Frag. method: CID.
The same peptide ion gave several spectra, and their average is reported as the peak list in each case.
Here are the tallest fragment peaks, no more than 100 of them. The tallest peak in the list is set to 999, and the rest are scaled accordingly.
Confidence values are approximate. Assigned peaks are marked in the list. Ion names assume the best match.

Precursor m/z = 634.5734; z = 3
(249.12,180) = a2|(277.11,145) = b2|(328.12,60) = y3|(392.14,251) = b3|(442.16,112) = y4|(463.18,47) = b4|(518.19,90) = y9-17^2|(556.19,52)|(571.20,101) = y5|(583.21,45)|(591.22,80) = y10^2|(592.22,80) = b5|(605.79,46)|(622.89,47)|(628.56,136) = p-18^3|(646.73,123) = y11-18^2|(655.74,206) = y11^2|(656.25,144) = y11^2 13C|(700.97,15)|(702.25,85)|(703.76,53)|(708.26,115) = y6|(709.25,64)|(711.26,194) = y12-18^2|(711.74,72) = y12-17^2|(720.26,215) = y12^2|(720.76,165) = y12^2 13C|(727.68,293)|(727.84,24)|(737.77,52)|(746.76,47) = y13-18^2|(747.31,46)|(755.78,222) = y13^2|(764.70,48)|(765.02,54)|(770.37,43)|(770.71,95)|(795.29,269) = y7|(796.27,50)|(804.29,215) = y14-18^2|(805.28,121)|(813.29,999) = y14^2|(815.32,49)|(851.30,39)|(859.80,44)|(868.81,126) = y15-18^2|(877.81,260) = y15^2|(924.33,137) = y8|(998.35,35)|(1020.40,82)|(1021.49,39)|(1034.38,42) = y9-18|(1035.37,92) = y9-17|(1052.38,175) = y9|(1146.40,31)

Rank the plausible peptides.
FEDAEEEQESHENN[Deamidated]GH
Confidence: highly likely
Other contenders: FEDAEEEQESHEN[Deamidated]NGH (less likely)

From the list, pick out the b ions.
b2, b3, b4 and b5.